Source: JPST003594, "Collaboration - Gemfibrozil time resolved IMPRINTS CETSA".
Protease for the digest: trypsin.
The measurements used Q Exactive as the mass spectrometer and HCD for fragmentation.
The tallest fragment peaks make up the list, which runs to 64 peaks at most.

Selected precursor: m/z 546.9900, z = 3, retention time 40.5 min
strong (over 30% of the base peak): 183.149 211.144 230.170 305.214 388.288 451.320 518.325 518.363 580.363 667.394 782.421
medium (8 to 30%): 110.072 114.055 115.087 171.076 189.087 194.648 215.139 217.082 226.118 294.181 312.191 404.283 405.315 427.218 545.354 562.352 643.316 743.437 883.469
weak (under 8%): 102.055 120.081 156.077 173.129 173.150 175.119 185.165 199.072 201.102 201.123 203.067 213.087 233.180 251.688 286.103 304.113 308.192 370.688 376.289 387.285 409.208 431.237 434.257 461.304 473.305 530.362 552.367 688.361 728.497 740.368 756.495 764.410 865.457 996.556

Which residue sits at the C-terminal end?
Lysine [K].

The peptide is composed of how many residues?
9 amino acid residues.

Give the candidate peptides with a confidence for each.
1. [+42.0106]-AK[+304.2071]PLTDSEK[+304.2071] 99%

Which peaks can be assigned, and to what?
102.055,Imm-E
114.055,b1+
286.103,int. TDS-H2O
294.181,int. PLT-H2O
304.113,int. TDS
305.214,cleaved tag
312.191,int. PLT
427.218,int. PLTD
451.320,y1+
518.363,a2+
562.352,y2-H2O+
580.363,y2+
667.394,y3+
728.497,a4+
756.495,b4+
764.410,y4-H2O+
782.421,y4+
865.457,y5-H2O+
883.469,y5+
996.556,y6+